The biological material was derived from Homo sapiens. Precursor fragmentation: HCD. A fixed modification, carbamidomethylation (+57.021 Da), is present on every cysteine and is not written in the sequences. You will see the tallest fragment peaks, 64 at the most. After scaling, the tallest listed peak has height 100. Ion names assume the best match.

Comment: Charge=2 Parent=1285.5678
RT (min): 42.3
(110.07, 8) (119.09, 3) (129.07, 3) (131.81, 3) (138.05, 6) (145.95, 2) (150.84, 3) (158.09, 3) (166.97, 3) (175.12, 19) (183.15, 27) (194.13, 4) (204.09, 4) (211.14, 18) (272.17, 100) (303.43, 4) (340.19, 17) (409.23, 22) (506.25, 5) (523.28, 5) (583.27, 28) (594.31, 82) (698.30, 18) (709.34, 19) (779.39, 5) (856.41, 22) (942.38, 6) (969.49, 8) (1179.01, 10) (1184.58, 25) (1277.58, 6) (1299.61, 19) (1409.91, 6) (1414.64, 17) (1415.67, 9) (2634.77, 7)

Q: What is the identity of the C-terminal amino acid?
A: Residue: arginine (R).

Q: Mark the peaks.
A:
175.12: y_1
272.17: y_2
409.23: y_3
523.28: y_4
594.31: y_5
709.34: y_6
856.41: y_7
969.49: y_8
1184.58: y_10
1299.61: y_11
1414.64: y_12
158.09: y_1-NH3
506.25: y_4-NH3
779.39: b_7-H2O
183.15: int(PL-CO)
211.14: int(PL)
340.19: int(PLE)
583.27: int(PLEQD)
698.30: int(PLEQDD)
110.07: imm H

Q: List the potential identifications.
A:
1. LTPLEQDDEDDDNTLFDANHPR, probability 0.99